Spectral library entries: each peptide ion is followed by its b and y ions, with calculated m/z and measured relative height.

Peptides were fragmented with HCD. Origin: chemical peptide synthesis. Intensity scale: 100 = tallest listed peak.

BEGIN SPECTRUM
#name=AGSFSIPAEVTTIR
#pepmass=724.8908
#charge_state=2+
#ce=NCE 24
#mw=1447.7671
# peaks
mz 216.098 abund 2 b3
mz 363.166 abund 2 b4
mz 443.753 abund 3 y8++
mz 450.198 abund 3 b5
mz 490.298 abund 1 y4
mz 563.282 abund 7 b6
mz 589.367 abund 1 y5
mz 789.446 abund 2 y7
mz 886.499 abund 100 y8
mz 999.583 abund 6 y9
mz 1086.615 abund 7 y10
END SPECTRUM

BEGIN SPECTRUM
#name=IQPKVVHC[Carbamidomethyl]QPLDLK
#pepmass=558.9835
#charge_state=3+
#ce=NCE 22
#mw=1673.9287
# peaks
mz 147.113 abund 2 y1
mz 242.150 abund 23 b2
mz 260.197 abund 21 y2
mz 545.795 abund 2 b9++
mz 585.361 abund 3 y5
mz 604.826 abund 1 y10++
mz 708.377 abund 31 b12++
mz 717.400 abund 100 y12++
mz 873.450 abund 2 y7
END SPECTRUM

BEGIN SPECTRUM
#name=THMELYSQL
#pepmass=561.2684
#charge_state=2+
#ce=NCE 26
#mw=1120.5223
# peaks
mz 132.102 abund 25 y1
mz 239.114 abund 15 b2
mz 260.160 abund 15 y2
mz 306.644 abund 1 b5++
mz 347.193 abund 14 y3
mz 370.154 abund 9 b3
mz 388.176 abund 13 b6++
mz 431.692 abund 18 b7++
mz 495.721 abund 2 b8++
mz 499.197 abund 26 b4
mz 510.256 abund 3 y4
mz 612.281 abund 99 b5
mz 775.344 abund 100 b6
mz 862.376 abund 30 b7
mz 990.435 abund 25 b8
END SPECTRUM

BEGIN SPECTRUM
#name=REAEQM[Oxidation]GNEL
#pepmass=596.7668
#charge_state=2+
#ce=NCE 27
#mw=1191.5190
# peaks
mz 132.102 abund 8 y1
mz 261.145 abund 8 y2
mz 286.151 abund 7 b2
mz 307.648 abund 5 b5++
mz 357.188 abund 14 b3
mz 375.187 abund 2 y3
mz 381.166 abund 19 b6++
mz 409.677 abund 4 b7++
mz 432.209 abund 2 y4
mz 466.698 abund 19 b8++
mz 486.231 abund 30 b4
mz 531.219 abund 100 b9++
mz 579.244 abund 10 y5
mz 614.289 abund 47 b5
mz 707.303 abund 3 y6
mz 761.325 abund 49 b6
mz 818.346 abund 24 b7
mz 932.389 abund 44 b8
mz 1061.432 abund 24 b9
END SPECTRUM

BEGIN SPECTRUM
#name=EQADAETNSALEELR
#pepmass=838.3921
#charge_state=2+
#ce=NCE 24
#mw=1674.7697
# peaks
mz 175.119 abund 14 y1
mz 258.108 abund 40 b2
mz 288.203 abund 17 y2
mz 329.146 abund 14 b3
mz 417.246 abund 24 y3
mz 444.173 abund 8 b4
mz 515.210 abund 15 b5
mz 546.288 abund 33 y4
mz 616.810 abund 2 y11++
mz 644.252 abund 16 b6
mz 659.372 abund 30 y5
mz 674.323 abund 2 y12++
mz 709.842 abund 8 y13++
mz 730.409 abund 25 y6
mz 745.300 abund 7 b7
mz 773.871 abund 3 y14++
mz 817.441 abund 35 y7
mz 859.343 abund 3 b8
mz 931.484 abund 47 y8
mz 946.375 abund 4 b9
mz 1017.412 abund 4 b10
mz 1032.532 abund 100 y9
mz 1130.496 abund 4 b11
mz 1161.575 abund 64 y10
mz 1232.612 abund 36 y11
mz 1259.539 abund 2 b12
mz 1347.639 abund 37 y12
mz 1388.581 abund 2 b13
mz 1418.676 abund 51 y13
mz 1501.665 abund 1 b14
END SPECTRUM

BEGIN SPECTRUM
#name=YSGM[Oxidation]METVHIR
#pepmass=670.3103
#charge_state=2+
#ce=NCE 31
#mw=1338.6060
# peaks
mz 175.119 abund 27 y1
mz 251.103 abund 16 b2
mz 288.203 abund 30 y2
mz 308.124 abund 25 b3
mz 425.262 abund 53 y3
mz 455.159 abund 13 b4
mz 516.752 abund 19 y8++
mz 524.330 abund 27 y4
mz 545.263 abund 40 y9++
mz 588.779 abund 33 y10++
mz 625.378 abund 62 y5
mz 754.421 abund 77 y6
mz 885.461 abund 100 y7
mz 1089.518 abund 23 y9
mz 1176.550 abund 12 y10
END SPECTRUM

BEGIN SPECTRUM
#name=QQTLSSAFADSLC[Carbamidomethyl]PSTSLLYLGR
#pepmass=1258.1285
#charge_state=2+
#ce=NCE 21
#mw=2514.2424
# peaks
mz 175.119 abund 3 y1
mz 232.140 abund 21 y2
mz 257.124 abund 3 b2
mz 345.224 abund 16 y3
mz 358.172 abund 3 b3
mz 471.256 abund 4 b4
mz 508.288 abund 21 y4
mz 558.288 abund 2 b5
mz 621.372 abund 6 y5
mz 645.320 abund 4 b6
mz 716.357 abund 7 b7
mz 734.456 abund 3 y6
mz 821.488 abund 5 y7
mz 863.426 abund 5 b8
mz 922.536 abund 2 y8
mz 934.463 abund 7 b9
mz 1049.490 abund 8 b10
mz 1106.620 abund 58 y10
mz 1136.522 abund 5 b11
mz 1249.606 abund 100 b12
mz 1266.651 abund 34 y11
mz 1379.735 abund 5 y12
mz 1409.637 abund 17 b13
mz 1466.767 abund 12 y13
mz 1581.794 abund 11 y14
mz 1652.831 abund 10 y15
mz 1694.769 abund 2 b16
mz 1799.900 abund 9 y16
mz 1870.937 abund 2 y17
mz 1957.969 abund 3 y18
END SPECTRUM